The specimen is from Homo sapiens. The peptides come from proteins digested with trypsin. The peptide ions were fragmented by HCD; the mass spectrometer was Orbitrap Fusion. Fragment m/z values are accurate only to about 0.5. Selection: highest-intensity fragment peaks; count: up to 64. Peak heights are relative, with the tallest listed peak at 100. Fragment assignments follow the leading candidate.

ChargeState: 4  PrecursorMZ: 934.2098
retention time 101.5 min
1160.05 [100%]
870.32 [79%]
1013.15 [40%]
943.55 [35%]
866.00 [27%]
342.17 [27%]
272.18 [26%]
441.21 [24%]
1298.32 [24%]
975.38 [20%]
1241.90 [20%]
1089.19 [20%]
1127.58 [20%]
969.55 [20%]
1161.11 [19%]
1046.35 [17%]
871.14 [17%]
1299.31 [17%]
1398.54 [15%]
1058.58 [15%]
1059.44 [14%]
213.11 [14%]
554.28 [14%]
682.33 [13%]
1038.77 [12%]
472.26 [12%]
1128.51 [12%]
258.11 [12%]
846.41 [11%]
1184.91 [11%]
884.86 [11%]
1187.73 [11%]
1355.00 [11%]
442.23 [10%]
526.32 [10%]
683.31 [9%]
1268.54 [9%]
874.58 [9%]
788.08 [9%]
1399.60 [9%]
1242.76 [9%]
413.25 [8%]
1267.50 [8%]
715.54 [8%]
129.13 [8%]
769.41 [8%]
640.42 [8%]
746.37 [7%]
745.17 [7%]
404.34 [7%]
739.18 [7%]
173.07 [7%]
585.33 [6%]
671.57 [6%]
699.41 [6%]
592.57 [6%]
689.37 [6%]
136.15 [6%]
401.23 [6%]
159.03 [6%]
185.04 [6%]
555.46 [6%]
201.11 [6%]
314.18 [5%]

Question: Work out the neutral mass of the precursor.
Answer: Multiplying (m/z − 1.00728) by 4 gives a neutral mass of 3732.810 Da.

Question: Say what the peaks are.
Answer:
136.15	immonium Y
201.11	y3++
258.11	b3
272.18	y2
401.23	y3
472.26	y4
585.33	y5
682.33	y6-NH3
699.41	y6
846.41	y7
866.00	y22+++
943.55	y8
975.38	y25+++
1013.15	y26+++
1038.77	y18++
1058.58	y9
1089.19	y28+++
1127.58	y29+++
1160.05	y30+++
1187.73	y10
1241.90	y21++
1298.32	y22++
1355.00	y23++
1398.54	y24++

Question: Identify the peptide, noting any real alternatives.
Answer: SGIPDEVLQSILDQYSNKSESQKEDPFNIAEPR 99%

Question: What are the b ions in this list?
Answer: b3.

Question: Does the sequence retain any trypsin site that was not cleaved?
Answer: The count is 2, after K18 and K23.

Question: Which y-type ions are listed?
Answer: y2, y3, y4, y5, y6, y7, y8, y9, y10, y18, y21, y22, y23, y24, y25, y26, y28, y29 and y30.